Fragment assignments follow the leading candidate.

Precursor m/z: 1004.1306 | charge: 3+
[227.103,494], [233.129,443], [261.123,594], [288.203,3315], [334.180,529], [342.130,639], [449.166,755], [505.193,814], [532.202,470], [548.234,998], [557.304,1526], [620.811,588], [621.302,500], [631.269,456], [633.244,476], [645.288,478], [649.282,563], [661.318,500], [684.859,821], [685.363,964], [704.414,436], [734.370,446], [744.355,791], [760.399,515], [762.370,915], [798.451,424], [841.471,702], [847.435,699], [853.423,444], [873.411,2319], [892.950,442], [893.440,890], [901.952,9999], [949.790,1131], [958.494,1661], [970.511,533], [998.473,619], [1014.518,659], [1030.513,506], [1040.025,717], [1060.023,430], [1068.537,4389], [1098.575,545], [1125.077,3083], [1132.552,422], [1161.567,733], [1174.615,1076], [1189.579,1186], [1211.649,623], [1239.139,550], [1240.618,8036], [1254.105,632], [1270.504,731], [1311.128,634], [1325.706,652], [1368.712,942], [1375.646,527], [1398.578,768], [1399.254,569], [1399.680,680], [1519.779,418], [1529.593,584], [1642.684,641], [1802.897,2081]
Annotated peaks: a2 at 233.13, b2 at 261.12, y2 at 288.20, y6-H2O++ at 334.18, internal PED at 342.13, b4 at 505.19, y5 at 557.30, y11++ at 620.81, y12++ at 684.86, y6 at 685.36, y7 at 798.45, y9 at 1014.52, y18++ at 1030.51, y20++ at 1132.55, y22++ at 1189.58, y11 at 1240.62, b12 at 1270.50, y24++ at 1311.13, y12 at 1368.71, y25++ at 1375.65, b14 at 1529.59, b15 at 1642.68
Likeliest peptide: YPEDQGGGFGFDQMLKPESELQPGDLR [very strong]
Molecular formula: C132H196N34O45S
Error: -3.8 ppm
Cleavages seen: 15 of 26
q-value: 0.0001
Source protein: Cytochrome c oxidase subunit 2 (coxB, A0ABX6EH44)
Observed mass: 3009.370 Da
Order not fixed by the main ion series: Y1-P2, G8-F9, G10-D12, Q13-M14, P17-E18, S19-E20, P23-D25, L26-R27

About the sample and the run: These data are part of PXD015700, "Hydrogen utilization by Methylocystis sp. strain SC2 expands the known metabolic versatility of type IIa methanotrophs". The material is from Methylocystis hydrogenophila. Sample conditions: strain: SC2; material: cells. Digested with trypsin. Instrument | Q Exactive.